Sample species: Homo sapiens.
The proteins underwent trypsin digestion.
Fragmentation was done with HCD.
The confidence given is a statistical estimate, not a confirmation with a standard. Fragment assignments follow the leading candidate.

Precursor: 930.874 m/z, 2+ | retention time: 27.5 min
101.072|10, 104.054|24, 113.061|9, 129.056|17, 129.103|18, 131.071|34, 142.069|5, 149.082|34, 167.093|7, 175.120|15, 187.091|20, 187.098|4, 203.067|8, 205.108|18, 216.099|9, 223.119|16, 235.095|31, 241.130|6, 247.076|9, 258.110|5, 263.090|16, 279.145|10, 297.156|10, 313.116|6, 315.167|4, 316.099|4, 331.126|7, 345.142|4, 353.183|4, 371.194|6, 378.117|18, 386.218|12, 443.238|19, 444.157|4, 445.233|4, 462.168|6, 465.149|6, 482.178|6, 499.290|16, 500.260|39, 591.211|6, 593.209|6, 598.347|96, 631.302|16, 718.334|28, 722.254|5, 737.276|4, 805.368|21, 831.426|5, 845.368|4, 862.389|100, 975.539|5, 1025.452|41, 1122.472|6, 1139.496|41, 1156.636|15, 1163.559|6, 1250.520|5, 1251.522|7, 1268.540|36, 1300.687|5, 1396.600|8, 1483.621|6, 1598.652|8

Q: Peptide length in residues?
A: The peptide is 17 residues long.

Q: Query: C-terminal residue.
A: The residue is arginine (R).

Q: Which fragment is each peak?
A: 175.120 = y1 +R; 386.218 = y3 +PN; 443.238 = y4 +G; 500.260 = y5 +G; 631.302 = y6 +M; 718.334 = y7 +S; 805.368 = y8 +S; 862.389 = y9 +G; 1025.452 = y10 +Y; 1139.496 = y11 +N; 1268.540 = y12 +E; 1396.600 = y13 +Q; 1483.621 = y14 +S; 1598.652 = y15 +D; 263.090 = b2 +MM; 378.117 = b3 +D; 465.149 = b4 +S; 593.209 = b5 +Q; 722.254 = b6 +E; 845.368 = y9-NH3; 1122.472 = y11-NH3; 1250.520 = y12-H2O; 1251.522 = y12-NH3; 235.095 = a2; 203.067 = internal-DS; 216.099 = internal-SQ; 247.076 = internal-MD; 258.110 = internal-QE; 313.116 = internal-DSQ-H2O; 331.126 = internal-DSQ; 345.142 = internal-SQE; 462.168 = internal-MDSQ; 101.072 = immonium Q; 104.054 = immonium M

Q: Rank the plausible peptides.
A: MMDSQENYGSSMGGPNR
Confidence: almost certain, 99%

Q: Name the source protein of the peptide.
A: Nuclear receptor coactivator 3 (NCOA3, Q9Y6Q9), residues 891 to 907.

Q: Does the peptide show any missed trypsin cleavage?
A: No site was missed.

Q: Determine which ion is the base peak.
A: You are looking at y9 at m/z 862.389, which corresponds to the last 9 residues (GSSMGGPNR), charge 1+.